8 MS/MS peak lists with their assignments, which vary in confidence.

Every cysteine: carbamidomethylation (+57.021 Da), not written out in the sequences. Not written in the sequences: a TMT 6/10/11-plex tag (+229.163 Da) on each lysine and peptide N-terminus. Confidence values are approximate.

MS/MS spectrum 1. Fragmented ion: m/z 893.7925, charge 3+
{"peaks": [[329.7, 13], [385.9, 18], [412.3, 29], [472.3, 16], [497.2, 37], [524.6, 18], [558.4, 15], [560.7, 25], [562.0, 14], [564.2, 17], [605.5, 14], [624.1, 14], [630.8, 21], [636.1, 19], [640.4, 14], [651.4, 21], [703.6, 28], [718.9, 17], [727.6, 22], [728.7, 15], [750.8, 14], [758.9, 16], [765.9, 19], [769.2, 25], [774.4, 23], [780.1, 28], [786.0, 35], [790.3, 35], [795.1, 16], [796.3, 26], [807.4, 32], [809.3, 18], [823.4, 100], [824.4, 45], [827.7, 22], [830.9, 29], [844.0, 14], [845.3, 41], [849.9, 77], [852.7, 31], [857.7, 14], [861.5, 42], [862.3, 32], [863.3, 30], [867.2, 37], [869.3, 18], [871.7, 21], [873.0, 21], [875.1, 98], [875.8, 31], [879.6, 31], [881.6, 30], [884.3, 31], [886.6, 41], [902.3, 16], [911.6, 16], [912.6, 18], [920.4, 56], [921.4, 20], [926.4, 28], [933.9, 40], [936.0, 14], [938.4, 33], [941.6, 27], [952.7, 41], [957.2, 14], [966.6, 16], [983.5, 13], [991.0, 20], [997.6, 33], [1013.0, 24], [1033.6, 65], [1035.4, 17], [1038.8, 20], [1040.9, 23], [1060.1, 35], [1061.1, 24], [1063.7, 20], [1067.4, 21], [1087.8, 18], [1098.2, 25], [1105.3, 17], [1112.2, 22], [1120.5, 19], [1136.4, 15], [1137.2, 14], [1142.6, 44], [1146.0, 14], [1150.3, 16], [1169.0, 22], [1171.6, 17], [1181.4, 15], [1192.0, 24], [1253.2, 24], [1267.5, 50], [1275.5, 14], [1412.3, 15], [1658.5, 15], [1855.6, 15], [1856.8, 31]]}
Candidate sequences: none found

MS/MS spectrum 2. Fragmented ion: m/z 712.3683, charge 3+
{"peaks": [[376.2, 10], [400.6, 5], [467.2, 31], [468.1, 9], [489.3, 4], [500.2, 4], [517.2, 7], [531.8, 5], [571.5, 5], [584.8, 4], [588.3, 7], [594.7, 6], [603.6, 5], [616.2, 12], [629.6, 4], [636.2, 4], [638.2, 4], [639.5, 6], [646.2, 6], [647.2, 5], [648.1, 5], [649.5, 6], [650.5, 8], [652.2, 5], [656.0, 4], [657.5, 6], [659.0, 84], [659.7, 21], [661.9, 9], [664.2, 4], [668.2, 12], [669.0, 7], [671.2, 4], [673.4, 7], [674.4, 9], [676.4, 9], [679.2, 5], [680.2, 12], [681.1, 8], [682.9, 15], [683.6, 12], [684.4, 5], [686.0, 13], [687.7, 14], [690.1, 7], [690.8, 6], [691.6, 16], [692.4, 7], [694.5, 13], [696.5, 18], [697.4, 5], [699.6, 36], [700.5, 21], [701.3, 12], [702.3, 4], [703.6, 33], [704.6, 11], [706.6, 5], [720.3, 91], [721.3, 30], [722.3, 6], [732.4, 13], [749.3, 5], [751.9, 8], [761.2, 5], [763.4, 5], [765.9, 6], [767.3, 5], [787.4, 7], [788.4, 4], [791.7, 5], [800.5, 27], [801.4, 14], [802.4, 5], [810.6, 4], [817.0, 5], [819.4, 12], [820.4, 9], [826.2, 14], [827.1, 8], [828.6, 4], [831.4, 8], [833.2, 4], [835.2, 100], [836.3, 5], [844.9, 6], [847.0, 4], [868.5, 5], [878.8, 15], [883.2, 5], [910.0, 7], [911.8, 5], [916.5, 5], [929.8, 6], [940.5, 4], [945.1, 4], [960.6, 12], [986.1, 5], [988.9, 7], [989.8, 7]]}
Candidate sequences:
#1 EGATLVCGGNQVPRPGFF, near certain
Precursor error: -0.1 ppm; Bond coverage: 5 of 17
Fragment matches: 467.2 y(4), 720.3 y(6), 819.4 y(7), 668.2 y(12)++, 800.5 b(6), 960.6 b(7), 659.0 b(11)++, 835.2 b(14)++, 699.6 b(12)-H2O++, 468.1 y(4) iso1, 721.3 y(6) iso1, 801.4 b(6) iso1

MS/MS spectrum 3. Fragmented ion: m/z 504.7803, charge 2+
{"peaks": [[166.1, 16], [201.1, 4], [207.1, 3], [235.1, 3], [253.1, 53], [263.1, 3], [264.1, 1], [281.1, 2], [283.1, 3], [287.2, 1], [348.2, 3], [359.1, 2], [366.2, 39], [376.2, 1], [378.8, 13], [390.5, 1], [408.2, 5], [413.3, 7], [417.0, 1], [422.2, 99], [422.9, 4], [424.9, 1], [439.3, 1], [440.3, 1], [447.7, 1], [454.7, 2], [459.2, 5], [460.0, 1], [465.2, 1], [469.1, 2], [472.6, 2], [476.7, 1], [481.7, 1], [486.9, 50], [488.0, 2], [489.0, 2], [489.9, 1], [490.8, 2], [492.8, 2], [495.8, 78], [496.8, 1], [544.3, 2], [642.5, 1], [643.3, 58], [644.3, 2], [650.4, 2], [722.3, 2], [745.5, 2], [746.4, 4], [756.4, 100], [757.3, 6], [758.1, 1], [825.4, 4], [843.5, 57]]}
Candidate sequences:
#1 EQGVLSF, near certain
Precursor error: -3.0 ppm; Bond coverage: 3 of 6
Fragment matches: 166.1 y(1), 253.1 y(2), 366.2 y(3), 643.3 b(4), 756.4 b(5), 843.5 b(6), 235.1 y(2)-H2O, 348.2 y(3)-H2O, 469.1 b(2)-H2O, 825.4 b(6)-H2O, 459.2 a(2), 495.8 prec-H2O++, 644.3 b(4) iso1, 757.3 b(5) iso1

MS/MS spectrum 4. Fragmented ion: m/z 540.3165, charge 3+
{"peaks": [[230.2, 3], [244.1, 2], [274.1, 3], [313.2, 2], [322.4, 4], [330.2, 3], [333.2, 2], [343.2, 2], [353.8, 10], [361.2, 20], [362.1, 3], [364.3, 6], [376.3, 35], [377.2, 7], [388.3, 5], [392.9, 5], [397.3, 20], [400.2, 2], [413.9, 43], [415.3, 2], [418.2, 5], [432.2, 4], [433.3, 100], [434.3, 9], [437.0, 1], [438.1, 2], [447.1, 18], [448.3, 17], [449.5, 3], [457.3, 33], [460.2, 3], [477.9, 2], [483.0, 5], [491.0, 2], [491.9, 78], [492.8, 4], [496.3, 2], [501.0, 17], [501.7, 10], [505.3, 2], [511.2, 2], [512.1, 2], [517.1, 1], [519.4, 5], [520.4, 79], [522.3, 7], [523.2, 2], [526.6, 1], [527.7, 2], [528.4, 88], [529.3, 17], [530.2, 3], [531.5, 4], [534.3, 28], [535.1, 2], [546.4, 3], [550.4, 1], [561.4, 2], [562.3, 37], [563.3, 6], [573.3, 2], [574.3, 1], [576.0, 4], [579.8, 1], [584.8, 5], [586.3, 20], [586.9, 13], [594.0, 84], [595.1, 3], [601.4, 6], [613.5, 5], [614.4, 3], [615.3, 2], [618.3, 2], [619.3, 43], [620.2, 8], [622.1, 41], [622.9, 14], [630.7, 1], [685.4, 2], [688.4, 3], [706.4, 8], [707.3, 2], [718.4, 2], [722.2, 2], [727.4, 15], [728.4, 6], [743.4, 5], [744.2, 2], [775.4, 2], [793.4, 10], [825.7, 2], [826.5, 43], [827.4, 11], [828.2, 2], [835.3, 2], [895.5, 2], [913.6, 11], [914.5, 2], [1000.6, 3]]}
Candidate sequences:
#1 AVDVLVSSGEGK, near certain
Precursor error: -4.1 ppm; Bond coverage: 8 of 11
Fragment matches: 376.3 y(1), 433.3 y(2), 562.3 y(3), 619.3 y(4), 706.4 y(5), 353.8 y(5)++, 793.4 y(6), 397.3 y(6)++, 447.1 y(7)++, 400.2 b(2), 727.4 b(5), 826.5 b(6), 413.9 b(6)++, 913.6 b(7), 457.3 b(7)++, 1000.6 b(8), 501.0 b(8)++, 594.0 b(10)++, 622.1 b(11)++, 415.3 y(2)-H2O, 688.4 y(5)-H2O, 775.4 y(6)-H2O, 895.5 b(7)-H2O, 491.9 b(8)-H2O++, 520.4 b(9)-H2O++, 586.3 a(4), 534.3 prec-H2O+++, 377.2 y(1) iso1, 434.3 y(2) iso1, 563.3 y(3) iso1, 620.2 y(4) iso1, 707.3 y(5) iso1, 728.4 b(5) iso1, 827.4 b(6) iso1, 914.5 b(7) iso1

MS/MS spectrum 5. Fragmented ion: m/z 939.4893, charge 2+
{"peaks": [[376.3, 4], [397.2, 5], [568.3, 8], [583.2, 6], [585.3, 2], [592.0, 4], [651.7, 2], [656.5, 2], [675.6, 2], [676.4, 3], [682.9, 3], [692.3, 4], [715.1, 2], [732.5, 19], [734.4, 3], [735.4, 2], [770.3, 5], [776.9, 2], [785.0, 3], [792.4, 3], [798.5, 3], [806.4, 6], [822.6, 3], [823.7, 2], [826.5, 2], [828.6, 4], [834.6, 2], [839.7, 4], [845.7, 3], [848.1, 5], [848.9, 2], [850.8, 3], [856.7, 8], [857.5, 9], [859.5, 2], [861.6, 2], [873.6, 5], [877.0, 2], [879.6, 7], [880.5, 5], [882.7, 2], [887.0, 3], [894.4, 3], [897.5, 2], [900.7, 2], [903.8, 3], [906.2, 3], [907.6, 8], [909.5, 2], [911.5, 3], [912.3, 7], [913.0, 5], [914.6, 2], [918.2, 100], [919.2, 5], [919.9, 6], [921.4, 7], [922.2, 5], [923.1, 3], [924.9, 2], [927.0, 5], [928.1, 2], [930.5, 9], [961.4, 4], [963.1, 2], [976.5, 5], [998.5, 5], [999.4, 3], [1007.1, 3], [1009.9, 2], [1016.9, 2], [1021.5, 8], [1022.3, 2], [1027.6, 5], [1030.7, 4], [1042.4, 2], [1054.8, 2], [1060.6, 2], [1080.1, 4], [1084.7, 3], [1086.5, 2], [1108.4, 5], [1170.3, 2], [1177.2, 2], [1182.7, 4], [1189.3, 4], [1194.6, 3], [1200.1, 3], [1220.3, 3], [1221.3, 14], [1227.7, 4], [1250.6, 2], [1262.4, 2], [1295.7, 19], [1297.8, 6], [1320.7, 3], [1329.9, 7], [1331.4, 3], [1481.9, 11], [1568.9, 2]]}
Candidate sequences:
#1 INQANSPDLLSVSQY, near certain
Precursor error: -4.9 ppm; Bond coverage: 7 of 14
Fragment matches: 397.2 y(3), 583.2 y(5), 1021.5 y(9), 585.3 b(3), 656.5 b(4), 857.5 b(6), 1182.7 b(9), 1295.7 b(10), 1481.9 b(12), 1568.9 b(13), 792.4 y(7)-NH3, 907.6 y(8)-NH3, 568.3 b(3)-NH3, 930.5 prec-H2O++

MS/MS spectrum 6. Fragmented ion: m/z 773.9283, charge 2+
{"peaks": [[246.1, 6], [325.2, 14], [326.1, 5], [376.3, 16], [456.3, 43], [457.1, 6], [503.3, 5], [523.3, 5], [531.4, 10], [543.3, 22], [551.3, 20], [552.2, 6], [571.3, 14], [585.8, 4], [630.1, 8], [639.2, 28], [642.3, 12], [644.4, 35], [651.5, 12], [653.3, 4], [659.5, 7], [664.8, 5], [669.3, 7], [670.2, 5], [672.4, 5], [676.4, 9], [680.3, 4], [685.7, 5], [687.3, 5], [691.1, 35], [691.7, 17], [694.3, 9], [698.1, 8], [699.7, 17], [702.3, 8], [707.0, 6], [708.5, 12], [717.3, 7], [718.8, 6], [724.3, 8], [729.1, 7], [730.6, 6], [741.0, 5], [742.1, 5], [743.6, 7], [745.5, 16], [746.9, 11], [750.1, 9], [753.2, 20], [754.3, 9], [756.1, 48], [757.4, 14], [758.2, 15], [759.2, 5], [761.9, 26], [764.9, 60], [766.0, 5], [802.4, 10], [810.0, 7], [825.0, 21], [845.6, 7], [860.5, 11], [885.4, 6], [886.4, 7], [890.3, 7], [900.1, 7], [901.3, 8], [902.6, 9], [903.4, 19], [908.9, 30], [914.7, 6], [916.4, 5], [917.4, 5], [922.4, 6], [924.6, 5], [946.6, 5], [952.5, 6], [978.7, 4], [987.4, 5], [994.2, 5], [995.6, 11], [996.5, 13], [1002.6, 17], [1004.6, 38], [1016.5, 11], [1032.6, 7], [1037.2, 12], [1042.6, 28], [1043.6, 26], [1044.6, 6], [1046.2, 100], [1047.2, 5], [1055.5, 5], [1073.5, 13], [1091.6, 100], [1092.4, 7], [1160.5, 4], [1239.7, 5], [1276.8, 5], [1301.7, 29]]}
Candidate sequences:
#1 STLITDGSSPINL, near certain
Precursor error: -2.1 ppm; Bond coverage: 7 of 12
Fragment matches: 246.1 y(2), 456.3 y(4), 543.3 y(5), 687.3 y(7), 802.4 y(8), 903.4 y(9), 1016.5 y(10), 531.4 b(3), 644.4 b(4), 745.5 b(5), 860.5 b(6), 1004.6 b(8), 1091.6 b(9), 1301.7 b(11), 669.3 y(7)-H2O, 885.4 y(9)-H2O, 886.4 y(9)-NH3, 1073.5 b(9)-H2O, 503.3 a(3), 764.9 prec-H2O++, 457.1 y(4) iso1

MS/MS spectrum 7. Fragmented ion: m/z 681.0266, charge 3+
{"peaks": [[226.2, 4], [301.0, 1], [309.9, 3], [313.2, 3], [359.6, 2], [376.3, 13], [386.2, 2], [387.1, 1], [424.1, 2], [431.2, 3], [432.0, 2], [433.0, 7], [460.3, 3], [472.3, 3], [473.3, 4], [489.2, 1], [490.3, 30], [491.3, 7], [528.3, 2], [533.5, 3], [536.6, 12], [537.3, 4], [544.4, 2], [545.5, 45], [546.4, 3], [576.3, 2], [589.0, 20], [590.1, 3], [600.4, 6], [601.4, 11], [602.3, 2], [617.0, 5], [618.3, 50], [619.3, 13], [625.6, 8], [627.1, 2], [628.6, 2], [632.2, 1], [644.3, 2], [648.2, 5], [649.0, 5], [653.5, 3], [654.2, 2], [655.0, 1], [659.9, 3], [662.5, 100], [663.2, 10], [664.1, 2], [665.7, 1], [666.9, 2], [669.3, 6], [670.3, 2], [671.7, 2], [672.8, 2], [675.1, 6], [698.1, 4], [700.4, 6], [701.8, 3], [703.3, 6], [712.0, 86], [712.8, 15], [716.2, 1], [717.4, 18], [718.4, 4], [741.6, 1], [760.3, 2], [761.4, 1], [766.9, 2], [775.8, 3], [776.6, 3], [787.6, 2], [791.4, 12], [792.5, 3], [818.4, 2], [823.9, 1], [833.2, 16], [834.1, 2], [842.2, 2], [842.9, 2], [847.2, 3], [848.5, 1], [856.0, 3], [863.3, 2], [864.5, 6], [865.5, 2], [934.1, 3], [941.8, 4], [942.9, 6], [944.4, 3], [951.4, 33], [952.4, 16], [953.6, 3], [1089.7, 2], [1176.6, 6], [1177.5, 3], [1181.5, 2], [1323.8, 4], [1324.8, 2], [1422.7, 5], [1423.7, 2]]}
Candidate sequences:
#1 MVTTECPQFVQNK with an M+1 precursor, near certain
Bond coverage: 8 of 12
Fragment matches: 376.3 y(1), 490.3 y(2), 618.3 y(3), 717.4 y(4), 864.5 y(5), 1089.7 y(7), 545.5 y(7)++, 460.3 b(2), 791.4 b(5), 951.4 b(6), 1176.6 b(8), 589.0 b(8)++, 662.5 b(9)++, 1422.7 b(10), 712.0 b(10)++, 775.8 b(11)++, 833.2 b(12)++, 472.3 y(2)-H2O, 600.4 y(3)-H2O, 601.4 y(3)-NH3, 700.4 y(4)-NH3, 536.6 y(7)-H2O++ or y(7)-NH3++, 491.3 y(2) iso1, 602.3 y(3)-NH3 iso1, 619.3 y(3) iso1, 718.4 y(4) iso1, 792.5 b(5) iso1, 865.5 y(5) iso1, 952.4 b(6) iso1, 1177.5 b(8) iso1, 1423.7 b(10) iso1

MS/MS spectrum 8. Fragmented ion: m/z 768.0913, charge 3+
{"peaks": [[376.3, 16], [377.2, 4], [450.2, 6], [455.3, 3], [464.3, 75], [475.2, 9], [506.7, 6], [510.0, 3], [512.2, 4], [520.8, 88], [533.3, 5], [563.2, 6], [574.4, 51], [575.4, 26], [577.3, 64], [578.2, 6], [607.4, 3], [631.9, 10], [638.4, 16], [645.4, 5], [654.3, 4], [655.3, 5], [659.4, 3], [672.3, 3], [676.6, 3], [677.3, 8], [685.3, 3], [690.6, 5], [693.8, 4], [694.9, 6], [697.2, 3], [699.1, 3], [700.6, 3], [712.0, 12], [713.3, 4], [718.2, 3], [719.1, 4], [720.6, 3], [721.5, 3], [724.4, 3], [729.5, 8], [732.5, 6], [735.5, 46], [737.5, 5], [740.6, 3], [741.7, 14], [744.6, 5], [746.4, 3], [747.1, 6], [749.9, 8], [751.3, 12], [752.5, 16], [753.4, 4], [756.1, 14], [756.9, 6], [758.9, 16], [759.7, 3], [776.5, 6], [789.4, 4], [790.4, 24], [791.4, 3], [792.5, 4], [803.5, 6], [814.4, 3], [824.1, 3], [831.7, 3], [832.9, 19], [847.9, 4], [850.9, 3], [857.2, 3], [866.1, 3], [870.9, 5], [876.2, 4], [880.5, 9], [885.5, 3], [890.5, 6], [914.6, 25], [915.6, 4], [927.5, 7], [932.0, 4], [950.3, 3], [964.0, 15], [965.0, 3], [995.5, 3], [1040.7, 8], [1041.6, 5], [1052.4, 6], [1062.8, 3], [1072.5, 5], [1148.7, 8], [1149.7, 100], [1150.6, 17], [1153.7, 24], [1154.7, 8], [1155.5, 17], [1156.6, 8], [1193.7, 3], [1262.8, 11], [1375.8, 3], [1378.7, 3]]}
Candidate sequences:
#1 TSDGSIHLLPGDELYVK, near certain
Precursor error: -4.4 ppm; Bond coverage: 12 of 16
Fragment matches: 376.3 y(1), 475.2 y(2), 638.4 y(3), 880.5 y(5), 995.5 y(6), 1149.7 y(8), 1262.8 y(9), 631.9 y(9)++, 1375.8 y(10), 885.5 y(14)++, 533.3 b(3), 677.3 b(5), 790.4 b(6), 927.5 b(7), 464.3 b(7)++, 1040.7 b(8), 520.8 b(8)++, 1153.7 b(9), 577.3 b(9)++, 712.0 b(12)++, 776.5 b(13)++, 832.9 b(14)++, 914.6 b(15)++, 964.0 b(16)++, 659.4 b(5)-H2O, 377.2 y(1) iso1, 791.4 b(6) iso1, 1041.6 b(8) iso1, 1150.6 y(8) iso1, 1154.7 b(9) iso1

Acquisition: Derived from Rattus norvegicus. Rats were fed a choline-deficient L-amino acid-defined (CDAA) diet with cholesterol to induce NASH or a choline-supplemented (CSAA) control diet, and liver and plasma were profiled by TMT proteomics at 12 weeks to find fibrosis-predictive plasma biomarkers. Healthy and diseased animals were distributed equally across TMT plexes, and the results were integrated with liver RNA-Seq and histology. Experimental condition: strain: Han Wistar (RjHan:WI); time: 12 weeks on diet; diet: CDAA and CSAA animals mixed in one TMT plex. The protease used was trypsin. Recorded with CID fragmentation (instrument: Orbitrap Fusion Lumos). The fragment scans are low resolution (about ±0.5 m/z).